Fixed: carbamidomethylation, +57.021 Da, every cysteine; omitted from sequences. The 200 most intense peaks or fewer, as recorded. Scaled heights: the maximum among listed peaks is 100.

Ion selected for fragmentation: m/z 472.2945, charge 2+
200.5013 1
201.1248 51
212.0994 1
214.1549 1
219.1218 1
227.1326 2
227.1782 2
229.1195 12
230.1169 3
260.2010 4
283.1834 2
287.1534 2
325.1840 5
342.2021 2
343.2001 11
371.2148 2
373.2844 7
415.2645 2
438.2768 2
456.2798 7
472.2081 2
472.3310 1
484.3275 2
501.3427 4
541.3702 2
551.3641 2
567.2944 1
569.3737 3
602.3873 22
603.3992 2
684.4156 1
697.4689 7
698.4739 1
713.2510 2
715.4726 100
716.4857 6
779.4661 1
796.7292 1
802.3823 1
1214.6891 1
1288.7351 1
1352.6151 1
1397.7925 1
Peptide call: DILTQILK
Conf.: very strong, 99%
Modified residues: none
Formula: C43H78N10O13
Theoretical neutral mass: 942.5750 Da
Error: -0.6 ppm
Measured neutral mass: 942.574 Da
Order taken from the database: D1-I2, L7-K8
Fragment annotation: 201.1248 a2, 227.1782 internal-IL, 229.1195 b2, 230.1169 internal-TQ, 260.2010 y2, 342.2021 b3, 343.2001 internal-LTQ, 373.2844 y3, 501.3427 y4, 602.3873 y5, 697.4689 y6-H2O, 698.4739 y6-H2O isotope, 715.4726 y6, 779.4661 b7-H2O

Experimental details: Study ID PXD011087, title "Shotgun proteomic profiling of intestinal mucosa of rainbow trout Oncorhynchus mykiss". The sample originates from Oncorhynchus mykiss. Experimental condition: material: posterior intestinal mucosa; treatment: Yersinia ruckeri biotype 2 (A7959-11) bath exposure; time: 3 days post exposure; extract: FASP tryptic digest. Digestion was done with trypsin. Acquisition was done on TripleTOF 5600.